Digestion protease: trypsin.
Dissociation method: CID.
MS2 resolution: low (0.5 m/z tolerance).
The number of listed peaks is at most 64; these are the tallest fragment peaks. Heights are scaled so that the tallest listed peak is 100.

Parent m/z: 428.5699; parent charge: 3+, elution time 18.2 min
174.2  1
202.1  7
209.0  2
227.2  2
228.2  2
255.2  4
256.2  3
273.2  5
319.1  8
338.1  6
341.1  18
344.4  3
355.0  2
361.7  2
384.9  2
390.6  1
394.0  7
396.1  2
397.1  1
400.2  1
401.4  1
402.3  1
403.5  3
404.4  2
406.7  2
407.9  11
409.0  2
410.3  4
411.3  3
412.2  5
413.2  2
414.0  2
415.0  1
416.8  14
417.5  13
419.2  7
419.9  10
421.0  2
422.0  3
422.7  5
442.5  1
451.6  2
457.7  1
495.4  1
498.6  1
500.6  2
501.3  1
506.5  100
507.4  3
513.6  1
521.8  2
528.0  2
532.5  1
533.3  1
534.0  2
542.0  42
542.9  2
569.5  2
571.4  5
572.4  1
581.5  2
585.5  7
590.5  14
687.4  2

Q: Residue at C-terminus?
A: K, lysine.

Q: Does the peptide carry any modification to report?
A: No modification to report.

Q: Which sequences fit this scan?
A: NSAPVKPSEGIGK (99%)

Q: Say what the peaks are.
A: b2 (202.1), b3-18 (255.2), b3 (273.2), y7(2+) (344.4), y10(2+) (506.5), y11(2+) (542.0), y12(2+) (585.5), y6 (590.5), y7 (687.4)

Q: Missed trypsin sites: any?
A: None were missed.